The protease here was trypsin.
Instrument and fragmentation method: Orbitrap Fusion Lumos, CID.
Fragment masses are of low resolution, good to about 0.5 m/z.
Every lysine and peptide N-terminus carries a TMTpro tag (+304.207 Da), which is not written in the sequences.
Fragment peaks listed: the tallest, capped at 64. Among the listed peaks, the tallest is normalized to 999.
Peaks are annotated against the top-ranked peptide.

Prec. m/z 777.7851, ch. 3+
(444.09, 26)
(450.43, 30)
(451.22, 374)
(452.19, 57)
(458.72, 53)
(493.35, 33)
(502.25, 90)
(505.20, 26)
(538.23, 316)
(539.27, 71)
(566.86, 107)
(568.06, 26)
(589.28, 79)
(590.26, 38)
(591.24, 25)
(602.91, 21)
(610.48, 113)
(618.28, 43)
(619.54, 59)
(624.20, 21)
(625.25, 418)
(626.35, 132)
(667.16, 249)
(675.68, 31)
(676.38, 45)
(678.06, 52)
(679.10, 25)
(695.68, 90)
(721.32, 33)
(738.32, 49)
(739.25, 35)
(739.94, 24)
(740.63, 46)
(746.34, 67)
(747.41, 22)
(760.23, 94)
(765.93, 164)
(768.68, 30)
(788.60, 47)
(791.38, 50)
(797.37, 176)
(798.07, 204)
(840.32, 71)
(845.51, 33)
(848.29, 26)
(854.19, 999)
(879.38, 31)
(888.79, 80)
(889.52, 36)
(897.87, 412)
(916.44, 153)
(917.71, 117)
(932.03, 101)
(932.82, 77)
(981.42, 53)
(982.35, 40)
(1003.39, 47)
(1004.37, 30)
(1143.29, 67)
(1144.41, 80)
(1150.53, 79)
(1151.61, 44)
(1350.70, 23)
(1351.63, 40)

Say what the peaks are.
- y1+ +K, 451.22
- y2+ +S, 538.23
- y3+ +S, 625.25
- y4+ +I, 738.32
- y6+ +QD, 981.42
- b2+ +SL, 505.20
- b3+ +L, 618.28
- b4+ +Q, 746.34
- b6+ +GL, 916.44
- b7++ +S, 502.25
- b8+ +F, 1150.53
- b10+ +SL, 1350.70
- b11++ +Q, 739.94
- b12++ +D, 797.37
- b13++ +I, 854.19
- b14++ +S, 897.87
- y4-NH3+, 721.32
- b8-H2O++, 566.86
- b9-H2O++, 610.48
- b15-H2O++, 932.03
- y1+ isotope, 452.19
- y2+ isotope, 539.27
- y3+ isotope, 626.35
- b4+ isotope, 747.41
- y6+ isotope, 982.35
- b8+ isotope, 1151.61

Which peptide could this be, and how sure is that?
SLLQGLSFSLQDISSK
Match confidence: almost certain
Also possible: nothing close

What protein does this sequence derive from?
KAT8 regulatory NSL complex subunit 3 (KANSL3, Q9P2N6), residues 749 to 764.

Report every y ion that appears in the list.
y1, y2, y3, y4 and y6.